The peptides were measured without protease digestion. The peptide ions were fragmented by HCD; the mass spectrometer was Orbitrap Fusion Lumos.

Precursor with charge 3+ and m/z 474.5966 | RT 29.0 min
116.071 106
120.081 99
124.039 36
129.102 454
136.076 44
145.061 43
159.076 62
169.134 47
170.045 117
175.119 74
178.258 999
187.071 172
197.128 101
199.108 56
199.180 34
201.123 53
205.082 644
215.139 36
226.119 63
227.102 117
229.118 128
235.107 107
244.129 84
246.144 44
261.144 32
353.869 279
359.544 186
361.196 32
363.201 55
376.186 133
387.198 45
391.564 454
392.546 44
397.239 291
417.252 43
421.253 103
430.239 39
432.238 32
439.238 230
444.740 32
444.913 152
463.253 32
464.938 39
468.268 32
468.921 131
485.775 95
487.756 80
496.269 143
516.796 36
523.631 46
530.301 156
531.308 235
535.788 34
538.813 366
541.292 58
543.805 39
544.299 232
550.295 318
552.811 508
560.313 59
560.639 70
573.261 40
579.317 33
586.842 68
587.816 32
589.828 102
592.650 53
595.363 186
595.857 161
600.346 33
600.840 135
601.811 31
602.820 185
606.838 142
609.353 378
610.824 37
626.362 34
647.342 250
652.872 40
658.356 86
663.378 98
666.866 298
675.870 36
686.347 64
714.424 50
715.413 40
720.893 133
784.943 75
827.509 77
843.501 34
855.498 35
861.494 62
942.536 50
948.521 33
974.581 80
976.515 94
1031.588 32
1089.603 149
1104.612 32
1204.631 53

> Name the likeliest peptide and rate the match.
KDFSTKRQIIDA, very high

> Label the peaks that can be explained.
120.081	immonium F
187.071	y2-H2O
205.082	y2
226.119	b2-H2O
227.102	b2-NH3
244.129	b2
363.201	a3
432.238	b7^2
468.921	precursor-NH3^3
487.756	b8-NH3^2
496.269	b8^2
541.292	y5-H2O
543.805	b9-H2O^2
544.299	b9-NH3^2
552.811	b9^2
589.828	y10^2
600.346	b10-H2O^2
600.840	b10-NH3^2
609.353	b10^2
647.342	y11^2
658.356	b11-NH3^2
666.866	b11^2
715.413	y6
843.501	y7
1031.588	y9
1104.612	b9

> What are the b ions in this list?
b2, b7, b8, b9, b10 and b11.